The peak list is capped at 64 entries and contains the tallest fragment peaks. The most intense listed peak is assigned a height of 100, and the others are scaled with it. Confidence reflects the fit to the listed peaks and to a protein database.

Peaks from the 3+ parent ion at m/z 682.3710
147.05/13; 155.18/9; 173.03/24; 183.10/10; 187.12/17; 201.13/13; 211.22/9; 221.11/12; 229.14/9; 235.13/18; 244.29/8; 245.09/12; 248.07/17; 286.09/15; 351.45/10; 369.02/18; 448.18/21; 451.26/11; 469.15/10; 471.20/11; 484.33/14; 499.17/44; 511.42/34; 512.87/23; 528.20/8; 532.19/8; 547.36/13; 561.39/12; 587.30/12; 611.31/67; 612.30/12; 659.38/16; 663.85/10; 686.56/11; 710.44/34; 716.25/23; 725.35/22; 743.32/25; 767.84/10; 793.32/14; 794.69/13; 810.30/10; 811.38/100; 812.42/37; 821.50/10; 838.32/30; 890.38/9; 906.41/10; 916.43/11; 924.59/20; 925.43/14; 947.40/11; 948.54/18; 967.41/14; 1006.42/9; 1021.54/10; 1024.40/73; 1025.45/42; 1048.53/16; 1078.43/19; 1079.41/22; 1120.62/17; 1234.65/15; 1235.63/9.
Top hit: FTIHPEIEGPLTVYSLTK (confidence 99%)
Modifications: none; Chemical formula: C96H149N21O28; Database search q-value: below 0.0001; Protein: Arginine deiminase (arcA, D6GTZ4); Location: 286-303; Protein's organism: Filifactor alocis; Neutral mass: 2044.091 Da; Order not shown by the fragments: F1-H4, P5-I7, S15-L16
Assigned peaks:
147.05 → y1
221.11 → a2
248.07 → y2
448.18 → y4
471.20 → a4
484.33 → b8++
499.17 → b4
511.42 → y9++
512.87 → b9++
561.39 → b10++
611.31 → y5
612.30 → y5 iso1
659.38 → b12-H2O++
710.44 → y6
725.35 → b6 or y13++
793.32 → y7-H2O
811.38 → y7
812.42 → y7 iso1
838.32 → b7
906.41 → y8-H2O
924.59 → y8
925.43 → y8 iso1
967.41 → b8
1006.42 → b9-H2O
1021.54 → y9
1024.40 → b9
1025.45 → b9 iso1
1078.43 → y10
1234.65 → b11
1235.63 → b11 iso1

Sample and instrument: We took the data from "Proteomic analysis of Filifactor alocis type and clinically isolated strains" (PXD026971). Taxonomy: Filifactor alocis. Sample conditions: material: cells; medium: fastidious anaerobe agar; time: 3 days; extract: tryptic digest (PreOmics iST). Protease used: trypsin. Instrument: Orbitrap Fusion; fragmentation: HCD. The fragment scans are low resolution (about ±0.5 m/z).